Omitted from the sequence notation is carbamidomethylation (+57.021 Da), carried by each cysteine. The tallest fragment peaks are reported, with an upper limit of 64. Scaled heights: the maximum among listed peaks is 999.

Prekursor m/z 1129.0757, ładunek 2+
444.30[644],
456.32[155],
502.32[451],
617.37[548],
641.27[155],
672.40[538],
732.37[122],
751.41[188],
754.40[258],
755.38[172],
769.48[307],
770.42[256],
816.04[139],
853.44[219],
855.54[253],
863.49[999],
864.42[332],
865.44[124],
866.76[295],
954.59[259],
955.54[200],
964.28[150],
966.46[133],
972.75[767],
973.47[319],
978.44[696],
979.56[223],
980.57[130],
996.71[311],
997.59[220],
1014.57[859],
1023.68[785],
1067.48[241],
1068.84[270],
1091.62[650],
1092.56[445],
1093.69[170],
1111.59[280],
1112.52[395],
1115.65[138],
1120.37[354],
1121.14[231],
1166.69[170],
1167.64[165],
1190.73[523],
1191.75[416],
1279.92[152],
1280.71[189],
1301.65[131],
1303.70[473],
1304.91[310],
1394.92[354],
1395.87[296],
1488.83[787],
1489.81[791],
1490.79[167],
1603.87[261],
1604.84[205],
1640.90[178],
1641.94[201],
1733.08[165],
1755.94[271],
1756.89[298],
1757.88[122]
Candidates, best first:
1. LVTPDKDGQIVLDMDDEVVR, 99%
Chemical formula: C96H161N25O35S
Monoisotopic mass: 2256.1308 Da
Cleavages seen: 12 of 19
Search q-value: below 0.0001
What each peak is: 502.32 y4; 617.37 y5; 732.37 y6; 751.41 b7-H2O; 769.48 b7; 863.49 y7; 864.42 y7 13C; 866.76 y15^2; 954.59 b9; 955.54 b9 13C; 972.75 y17^2; 978.44 y8; 979.56 y8 13C; 1091.62 y9; 1092.56 y9 13C; 1120.37 parent-H2O^2; 1166.69 b11; 1190.73 y10; 1191.75 y10 13C; 1279.92 b12; 1303.70 y11; 1394.92 b13; 1395.87 b13 13C; 1488.83 y13; 1489.81 y13 13C; 1603.87 y14; 1604.84 y14 13C; 1640.90 b15; 1641.94 b15 13C; 1755.94 b16; 1756.89 b16 13C

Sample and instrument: In terms of species, the sample is from Cutibacterium granulosum DSM 20700. Digested with trypsin. Instrument: Orbitrap Fusion Lumos; fragmentation: CID. Fragments were measured at unit resolution, so match them within 0.5 m/z.